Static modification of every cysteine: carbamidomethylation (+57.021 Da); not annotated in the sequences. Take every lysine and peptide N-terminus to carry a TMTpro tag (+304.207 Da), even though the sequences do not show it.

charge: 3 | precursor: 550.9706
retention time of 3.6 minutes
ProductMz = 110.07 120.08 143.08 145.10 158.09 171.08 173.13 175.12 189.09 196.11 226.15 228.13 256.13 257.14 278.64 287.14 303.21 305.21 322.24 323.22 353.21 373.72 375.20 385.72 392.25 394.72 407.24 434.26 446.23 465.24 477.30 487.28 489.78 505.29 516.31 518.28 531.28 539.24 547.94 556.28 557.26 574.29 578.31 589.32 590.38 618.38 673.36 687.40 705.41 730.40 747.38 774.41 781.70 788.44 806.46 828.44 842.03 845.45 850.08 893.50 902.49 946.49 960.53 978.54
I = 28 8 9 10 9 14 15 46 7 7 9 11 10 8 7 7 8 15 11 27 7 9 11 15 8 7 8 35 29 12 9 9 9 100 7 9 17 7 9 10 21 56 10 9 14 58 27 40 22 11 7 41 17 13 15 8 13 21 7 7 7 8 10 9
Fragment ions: y1+ +R (175.12) | y3+ +AE (375.20) | y4+ +A (446.23) | y5+ +Q (574.29) | y6+ +V (673.36) | y7+ +T (774.41) | y8+ +A (845.45) | y9+ +T (946.49) | b1+ +E (434.26) | b2+ +A (505.29) | b3+ +L (618.38) | b4+ +S (705.41) | b5+ +T (806.46) | b7+ +AT (978.54) | y1-NH3+ (158.09) | y2-NH3+ (287.14) | y5-H2O+ (556.28) | y5-NH3+ (557.26) | y5-H2O++ (278.64) | b2-H2O+ (487.28) | b4-H2O+ (687.40) | b5-H2O+ (788.44) | b7-H2O+ (960.53) | a2+ (477.30) | a3+ (590.38) | internal AA (143.08) | internal ST-H2O (171.08) | internal ST (189.09) | internal VQ (228.13) | cleaved tag (305.21)
Peptide matches:
  EALSTATVQAAER (high, 99%)
Modified residues: only the fixed ones
Theoretical neutral mass: 1649.8909 Da
Precursor mass error: -0.6 ppm
Matched intensity: 65%
Bonds covered: 11 of 12
Protein's organism: Homo sapiens
Observed mass: 1649.890 Da

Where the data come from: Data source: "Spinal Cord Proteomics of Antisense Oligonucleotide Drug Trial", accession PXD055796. The sample originates from Homo sapiens. Experimental condition: run type: fraction series; material: spinal cord tissue; extract: high-pH reversed-phase peptide fraction; fraction: 57. The protease here was trypsin. The instrument in this experiment was Orbitrap Astral; ions were fragmented by HCD.